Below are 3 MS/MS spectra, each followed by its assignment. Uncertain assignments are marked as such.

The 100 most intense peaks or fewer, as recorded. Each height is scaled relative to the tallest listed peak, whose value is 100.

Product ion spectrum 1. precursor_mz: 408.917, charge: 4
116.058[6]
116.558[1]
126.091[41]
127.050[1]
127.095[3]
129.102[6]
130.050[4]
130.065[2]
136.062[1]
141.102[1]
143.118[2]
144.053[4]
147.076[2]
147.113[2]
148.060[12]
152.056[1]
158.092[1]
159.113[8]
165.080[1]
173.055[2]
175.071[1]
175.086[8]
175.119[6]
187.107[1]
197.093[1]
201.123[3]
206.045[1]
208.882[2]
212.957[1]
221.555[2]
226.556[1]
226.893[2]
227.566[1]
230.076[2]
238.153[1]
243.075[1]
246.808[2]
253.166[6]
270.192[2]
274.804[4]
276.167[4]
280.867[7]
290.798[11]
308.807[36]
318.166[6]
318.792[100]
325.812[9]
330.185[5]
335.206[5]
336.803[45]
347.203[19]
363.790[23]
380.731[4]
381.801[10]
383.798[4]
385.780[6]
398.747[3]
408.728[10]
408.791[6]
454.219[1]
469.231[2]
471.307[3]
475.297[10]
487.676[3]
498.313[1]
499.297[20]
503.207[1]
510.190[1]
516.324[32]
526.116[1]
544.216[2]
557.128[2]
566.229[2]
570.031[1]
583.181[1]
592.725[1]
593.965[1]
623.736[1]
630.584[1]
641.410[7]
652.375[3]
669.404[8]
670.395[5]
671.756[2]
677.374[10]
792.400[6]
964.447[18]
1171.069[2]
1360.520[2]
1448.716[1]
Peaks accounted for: -
Best candidate: unknown
Observed mass: 1631.639 Da

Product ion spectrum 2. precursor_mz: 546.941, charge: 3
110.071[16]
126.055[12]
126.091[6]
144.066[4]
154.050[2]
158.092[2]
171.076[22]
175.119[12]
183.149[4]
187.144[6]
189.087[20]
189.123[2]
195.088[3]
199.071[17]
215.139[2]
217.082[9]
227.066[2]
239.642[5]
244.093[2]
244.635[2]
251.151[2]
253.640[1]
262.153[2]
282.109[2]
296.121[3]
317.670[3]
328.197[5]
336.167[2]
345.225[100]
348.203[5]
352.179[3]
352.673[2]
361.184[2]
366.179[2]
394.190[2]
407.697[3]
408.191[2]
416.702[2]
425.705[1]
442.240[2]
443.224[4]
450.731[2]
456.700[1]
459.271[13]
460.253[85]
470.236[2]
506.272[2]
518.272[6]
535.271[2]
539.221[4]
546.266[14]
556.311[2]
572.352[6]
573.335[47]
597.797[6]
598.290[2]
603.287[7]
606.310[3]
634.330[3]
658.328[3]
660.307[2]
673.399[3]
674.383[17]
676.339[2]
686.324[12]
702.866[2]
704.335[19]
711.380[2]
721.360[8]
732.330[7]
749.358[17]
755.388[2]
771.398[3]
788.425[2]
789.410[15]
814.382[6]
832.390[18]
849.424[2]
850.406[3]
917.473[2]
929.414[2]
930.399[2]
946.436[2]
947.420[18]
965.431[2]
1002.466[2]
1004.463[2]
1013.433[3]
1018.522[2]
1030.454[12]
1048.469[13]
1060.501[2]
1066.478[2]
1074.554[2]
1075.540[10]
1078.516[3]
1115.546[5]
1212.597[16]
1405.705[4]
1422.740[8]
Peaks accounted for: -
Best candidate: unassigned
Observed mass: 1637.801 Da

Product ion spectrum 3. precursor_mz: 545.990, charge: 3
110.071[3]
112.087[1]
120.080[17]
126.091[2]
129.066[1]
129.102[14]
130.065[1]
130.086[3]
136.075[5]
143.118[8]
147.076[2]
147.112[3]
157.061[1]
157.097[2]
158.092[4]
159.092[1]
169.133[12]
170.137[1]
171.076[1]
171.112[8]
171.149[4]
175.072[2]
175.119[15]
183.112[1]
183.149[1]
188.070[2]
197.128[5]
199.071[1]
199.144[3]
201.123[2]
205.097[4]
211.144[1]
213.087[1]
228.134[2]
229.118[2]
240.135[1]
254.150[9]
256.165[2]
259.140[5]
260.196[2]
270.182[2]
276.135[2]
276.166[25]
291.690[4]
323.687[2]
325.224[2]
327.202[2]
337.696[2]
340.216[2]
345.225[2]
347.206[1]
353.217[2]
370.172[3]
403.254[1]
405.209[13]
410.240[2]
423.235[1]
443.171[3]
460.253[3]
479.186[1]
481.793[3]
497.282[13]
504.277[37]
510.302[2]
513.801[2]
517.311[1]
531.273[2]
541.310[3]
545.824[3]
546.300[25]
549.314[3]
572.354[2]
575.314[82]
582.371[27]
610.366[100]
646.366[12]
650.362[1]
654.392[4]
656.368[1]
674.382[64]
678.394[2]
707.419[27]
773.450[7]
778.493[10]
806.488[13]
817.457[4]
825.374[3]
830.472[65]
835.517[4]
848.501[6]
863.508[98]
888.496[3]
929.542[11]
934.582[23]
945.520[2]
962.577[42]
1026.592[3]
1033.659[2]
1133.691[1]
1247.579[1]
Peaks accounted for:
175.119,y1
276.166,y2
405.209,y3
504.277,y4
575.314,y5
674.382,y6
337.696,y6^2
773.450,y7
830.472,y8
929.542,y9
1026.592,y10
513.801,y10^2
497.282,b5
610.366,b6
707.419,b7
806.488,b8
863.508,b9
962.577,b10
481.793,b10^2
158.092,y1-NH3
259.140,y2-NH3
656.368,y6-H2O
423.235,b4-NH3
582.371,a6
778.493,a8
835.517,a9
934.582,a10
129.102,internal VG-CO
143.118,internal LG-CO
157.097,internal VG
169.133,internal PV-CO
171.112,internal LG
171.149,internal VV-CO
183.149,internal IP-CO
197.128,internal PV
199.144,internal VV
201.123,internal VE-CO
211.144,internal IP
228.134,internal LGG
229.118,internal VE
254.150,internal PVG
256.165,internal VGV
270.182,internal VVA
327.202,internal GVVA
353.217,internal PVGV
112.087,imm(R-NH3)
170.137,internal PV-CO M+1
Best candidate: (ac)-ARLGGIPVGVVAVETR, medium, 80%
Observed mass: 1634.948 Da

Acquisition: Sample from Homo sapiens. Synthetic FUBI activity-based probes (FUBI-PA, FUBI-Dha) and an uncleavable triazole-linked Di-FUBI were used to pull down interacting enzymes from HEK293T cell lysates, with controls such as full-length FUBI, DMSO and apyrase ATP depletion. Proteolysis: trypsin. Recorded on Orbitrap Exploris 480. Charge deconvolution was applied to those fragments whose charge was readable.